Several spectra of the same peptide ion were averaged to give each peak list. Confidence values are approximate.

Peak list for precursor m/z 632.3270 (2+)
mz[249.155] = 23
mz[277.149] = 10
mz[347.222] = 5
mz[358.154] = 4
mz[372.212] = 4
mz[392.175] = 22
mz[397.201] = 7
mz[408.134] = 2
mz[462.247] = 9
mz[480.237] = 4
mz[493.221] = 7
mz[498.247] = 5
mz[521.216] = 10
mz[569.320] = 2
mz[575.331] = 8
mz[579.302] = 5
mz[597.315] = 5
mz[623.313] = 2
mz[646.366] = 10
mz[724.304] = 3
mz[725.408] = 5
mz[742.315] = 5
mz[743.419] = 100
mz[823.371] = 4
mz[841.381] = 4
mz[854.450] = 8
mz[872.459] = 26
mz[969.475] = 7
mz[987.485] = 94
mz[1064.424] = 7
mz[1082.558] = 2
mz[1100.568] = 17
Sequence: YLDEPALDTVK
Estimated confidence: 99%
Chemical formula: C57H90N12O20; Calculated mass: 1262.6394 Da; Share of listed intensity explained: 91%
Marked peaks: a2 249.155; b2 277.149; y3 347.222; int LDE 358.154; y7++ 372.212; b3 392.175; int PALD 397.201; y4 462.247; a4 493.221; int PALDT 498.247; b4 521.216; y5 575.331; int PALDTV 597.315; precursor-H2O++ 623.313; y6 646.366; y7-H2O 725.408; y7 743.419; y8-H2O 854.450; y8 872.459; y9-H2O 969.475; y9 987.485; y10-H2O 1082.558; y10 1100.568

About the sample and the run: Sampled organism(s): Zea mays. Fragmentation mode: CID.